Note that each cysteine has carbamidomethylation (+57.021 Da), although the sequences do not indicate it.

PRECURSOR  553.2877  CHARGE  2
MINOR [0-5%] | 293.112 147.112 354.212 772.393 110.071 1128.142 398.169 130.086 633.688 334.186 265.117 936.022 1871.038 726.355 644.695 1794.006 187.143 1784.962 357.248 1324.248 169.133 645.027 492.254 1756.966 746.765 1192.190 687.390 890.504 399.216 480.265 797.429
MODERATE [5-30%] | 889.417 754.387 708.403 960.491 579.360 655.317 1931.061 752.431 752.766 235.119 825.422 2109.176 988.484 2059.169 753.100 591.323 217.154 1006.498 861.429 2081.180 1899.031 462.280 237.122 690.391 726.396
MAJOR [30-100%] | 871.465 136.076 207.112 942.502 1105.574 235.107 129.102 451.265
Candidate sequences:
1) YAYEKPHVV, probability 0.99
PTMs: none | Molecular formula: C53H76N12O14 | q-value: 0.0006 | Source protein: Probable E3 ubiquitin-protein ligase HERC1 (HERC1, Q15751) | Protein positions: 3865-3873 | Precursor neutral mass: 1104.561 Da
Peak labels:
110.071: imm(H)
136.076: imm(Y)
207.112: a2
217.154: y2
235.107: b2
235.119: int PH
265.117: int YE-CO
293.112: int YE
334.186: int PHV
354.212: y3
398.169: b3
451.265: y4
462.280: int KPHV
492.254: int EKPH
579.360: y5
690.391: y6-H2O
708.403: y6
871.465: y7
889.417: b7
942.502: y8
960.491: a8
988.484: b8

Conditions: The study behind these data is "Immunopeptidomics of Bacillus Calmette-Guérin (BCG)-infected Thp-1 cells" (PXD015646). Experimental condition: organism: Homo sapiens infected with Mycobacterium bovis BCG; strain: THP-1; material: macrophage-like cells (PMA-differentiated); treatment: infection with BCG-GFP; extract: HLA class I-bound peptides (W6/32 immunoprecipitation); fraction: pooled even HPLC fractions. Enzyme field: none; sample not digested. Spectra from Orbitrap Fusion Lumos.